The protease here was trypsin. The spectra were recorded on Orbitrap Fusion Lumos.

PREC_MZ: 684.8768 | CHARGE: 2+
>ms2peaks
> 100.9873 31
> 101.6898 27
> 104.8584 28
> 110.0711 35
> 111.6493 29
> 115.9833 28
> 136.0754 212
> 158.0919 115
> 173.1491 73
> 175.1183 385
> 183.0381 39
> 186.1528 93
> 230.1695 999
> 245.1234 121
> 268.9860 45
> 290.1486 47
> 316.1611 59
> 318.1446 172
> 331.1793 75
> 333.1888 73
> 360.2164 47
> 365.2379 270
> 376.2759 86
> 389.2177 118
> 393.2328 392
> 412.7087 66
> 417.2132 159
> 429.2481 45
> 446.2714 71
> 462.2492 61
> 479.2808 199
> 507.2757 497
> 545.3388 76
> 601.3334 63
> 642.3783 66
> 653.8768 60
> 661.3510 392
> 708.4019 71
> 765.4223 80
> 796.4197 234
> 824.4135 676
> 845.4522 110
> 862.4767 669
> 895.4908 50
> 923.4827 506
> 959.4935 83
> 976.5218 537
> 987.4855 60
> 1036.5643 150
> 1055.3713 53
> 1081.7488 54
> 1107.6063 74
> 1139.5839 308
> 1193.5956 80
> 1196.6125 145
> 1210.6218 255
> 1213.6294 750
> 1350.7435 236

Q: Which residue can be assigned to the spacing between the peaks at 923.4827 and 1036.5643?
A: They sit 113.0816 apart, and that matches leucine or isoleucine (L/I) (residue mass 113.0841).

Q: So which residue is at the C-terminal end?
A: Arginine, R.

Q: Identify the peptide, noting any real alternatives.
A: [TMT6plex]-YNPGYVLASR
Match probability: 99%

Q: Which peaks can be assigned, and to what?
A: immonium Y (136.0754), y1-NH3 (158.0919), y1 (175.1183), intact tag (230.1695), y2-NH3 (245.1234), y3-NH3 (316.1611), PGY internal (318.1446), y3 (333.1888), a1 (365.2379), b1 (393.2328), PGYV internal (417.2132), y4-NH3 (429.2481), y4 (446.2714), a2 (479.2808), b2 (507.2757), y5 (545.3388), PGYVLA internal (601.3334), b4 (661.3510), y6 (708.4019), y7 (765.4223), a5 (796.4197), b5 (824.4135), y8-NH3 (845.4522), y8 (862.4767), a6 (895.4908), b6 (923.4827), y9-NH3 (959.4935), y9 (976.5218), b7 (1036.5643), b8 (1107.6063)

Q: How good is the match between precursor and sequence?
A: Against the calculated m/z of 684.8773, the error is -0.7 ppm.

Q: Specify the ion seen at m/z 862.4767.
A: m/z 862.4767 is assigned as y8, that is, the last 8 residues (PGYVLASR), charge 1+.

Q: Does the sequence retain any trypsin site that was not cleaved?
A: It has none.